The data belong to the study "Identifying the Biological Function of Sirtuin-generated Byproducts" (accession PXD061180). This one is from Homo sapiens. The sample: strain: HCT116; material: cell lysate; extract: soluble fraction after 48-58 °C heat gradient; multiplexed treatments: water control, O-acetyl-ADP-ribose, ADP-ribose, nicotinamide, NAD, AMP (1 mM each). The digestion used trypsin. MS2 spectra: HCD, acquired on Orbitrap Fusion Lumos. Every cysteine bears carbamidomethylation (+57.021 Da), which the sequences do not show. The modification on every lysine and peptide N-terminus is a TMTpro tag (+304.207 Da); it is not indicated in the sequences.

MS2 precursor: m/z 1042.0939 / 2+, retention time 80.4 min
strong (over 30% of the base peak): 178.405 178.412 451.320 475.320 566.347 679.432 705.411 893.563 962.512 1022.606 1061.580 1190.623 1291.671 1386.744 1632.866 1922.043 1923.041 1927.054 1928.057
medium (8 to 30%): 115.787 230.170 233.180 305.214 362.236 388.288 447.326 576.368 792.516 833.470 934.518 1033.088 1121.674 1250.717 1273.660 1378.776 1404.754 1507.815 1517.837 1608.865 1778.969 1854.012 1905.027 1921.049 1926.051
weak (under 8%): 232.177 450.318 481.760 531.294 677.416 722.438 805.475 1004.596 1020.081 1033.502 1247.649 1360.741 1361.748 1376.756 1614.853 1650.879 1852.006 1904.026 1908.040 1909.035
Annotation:
305.214: intact tag
362.236: b1
447.326: a2
451.320: y1
475.320: b2
566.347: y2
576.368: b3
677.416: a4
679.432: y3
705.411: b4
792.516: y4
805.475: a5
833.470: b5
893.563: y5
934.518: a6
962.512: b6
1004.596: y6-18
1022.606: y6
1033.088: precursor-18(2+)
1061.580: b7
1121.674: y7
1190.623: b8
1250.717: y8
1273.660: b9-18
1291.671: b9
1361.748: y9-17
1376.756: a10
1378.776: y9
1386.744: b10-18
1404.754: b10
1507.815: y10
1517.837: b11
1608.865: y11
1614.853: b12-18
1632.866: b12
Putative IDs:
1) GLTEQEVETILDK [99%]
Modifications: only the fixed ones; Elemental formula: C79[13C]14H157N17[15N]4O31; Calculated mass: 2082.1705 Da; Precursor mass error: +1.3 ppm; Share of listed intensity explained: 69%; Protein's organism: Homo sapiens; Residues the ladder does not order: none